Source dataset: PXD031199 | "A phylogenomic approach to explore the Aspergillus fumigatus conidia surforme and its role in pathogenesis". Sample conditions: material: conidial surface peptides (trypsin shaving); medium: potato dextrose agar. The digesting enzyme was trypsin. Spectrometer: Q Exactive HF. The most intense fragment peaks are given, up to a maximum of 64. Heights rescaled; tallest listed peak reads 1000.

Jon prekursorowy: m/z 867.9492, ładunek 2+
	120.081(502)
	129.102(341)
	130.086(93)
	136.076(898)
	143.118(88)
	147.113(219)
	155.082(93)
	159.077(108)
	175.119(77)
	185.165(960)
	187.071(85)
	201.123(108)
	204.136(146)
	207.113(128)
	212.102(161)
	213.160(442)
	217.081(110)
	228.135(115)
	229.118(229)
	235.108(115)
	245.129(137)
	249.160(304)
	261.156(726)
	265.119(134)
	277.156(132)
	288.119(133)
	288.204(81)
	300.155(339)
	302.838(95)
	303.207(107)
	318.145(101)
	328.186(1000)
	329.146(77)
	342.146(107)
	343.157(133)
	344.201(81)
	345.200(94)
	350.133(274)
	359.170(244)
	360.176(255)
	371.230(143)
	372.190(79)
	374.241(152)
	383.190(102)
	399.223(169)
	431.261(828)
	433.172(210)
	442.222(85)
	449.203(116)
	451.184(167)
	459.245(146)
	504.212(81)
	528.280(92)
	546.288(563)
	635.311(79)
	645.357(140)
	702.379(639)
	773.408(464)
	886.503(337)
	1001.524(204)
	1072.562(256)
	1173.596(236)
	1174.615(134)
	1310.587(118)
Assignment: VIDAYTADLAGVDGIGGK
Conf.: confident, 99%
Modified residues: none
Elemental formula: C76H123N19O27
Monoisotopic mass: 1733.8836 Da
Matched intensity: 72%
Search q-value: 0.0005
Source protein: Allergen Asp f 4 (AFUA_2G03830, O60024)
Observed mass: 1733.884 Da
Ions assigned: 129.102 [y1-H2O], 130.086 [y1-NH3], 136.076 [imm Y], 147.113 [y1], 159.077 [internal-DA-CO], 185.165 [a2], 187.071 [internal-DA], 201.123 [internal-ID-CO], 204.136 [y2], 207.113 [internal-AY-CO], 213.160 [b2], 228.135 [internal-AGV], 229.118 [internal-ID], 235.108 [internal-AY], 261.156 [y3], 265.119 [internal-YT], 288.119 [internal-TAD], 300.155 [internal-IDA], 328.186 [b3], 329.146 [internal-GVDG], 350.133 [internal-DAY], 371.230 [a4], 374.241 [y4], 399.223 [b4], 431.261 [y5], 451.184 [internal-DAYT], 528.280 [y6-H2O], 546.288 [y6], 645.357 [y7], 702.379 [y8], 773.408 [y9], 886.503 [y10], 1001.524 [y11], 1072.562 [y12]